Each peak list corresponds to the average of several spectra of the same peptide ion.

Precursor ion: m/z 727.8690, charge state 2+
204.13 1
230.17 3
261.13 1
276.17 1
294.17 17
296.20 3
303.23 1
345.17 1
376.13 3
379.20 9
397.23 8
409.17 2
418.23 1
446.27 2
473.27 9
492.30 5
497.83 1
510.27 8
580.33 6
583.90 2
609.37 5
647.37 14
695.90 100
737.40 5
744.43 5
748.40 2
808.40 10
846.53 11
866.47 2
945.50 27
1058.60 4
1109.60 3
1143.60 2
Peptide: Q(pyro)IATLHAQVTDM(ox)K
Conf.: confident, 99%
Modifications: cyclisation to pyroglutamate on Q1 and oxidation on M12
Chemical formula: C62H103N17O21S
Calculated monoisotopic mass: 1453.7235 Da
Matched intensity: 48%
Source protein: Myosin-9 (Myh9, Q62812)
Protein positions: 1359-1371
Species: Rattus norvegicus
Residues the ladder does not order: Q1-A3, L5-H6, V9-T10, M12-K13
Fragment ions: [(276.17, "y2-H2O"), (294.17, "y2"), (296.20, "b3"), (379.20, "b4-H2O"), (397.23, "b4"), (409.17, "y3"), (473.27, "y8 2+ or b9 2+"), (580.33, "y10 2+"), (609.37, "y5"), (647.37, "b6"), (737.40, "y6"), (808.40, "y7"), (846.53, "b8"), (945.50, "y8 or b9"), (1058.60, "y9"), (1143.60, "b11-H2O")]

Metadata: Organism: Rattus norvegicus. Fragment ions were generated by CID. Low-resolution MS/MS; allow 0.5 m/z on fragment masses.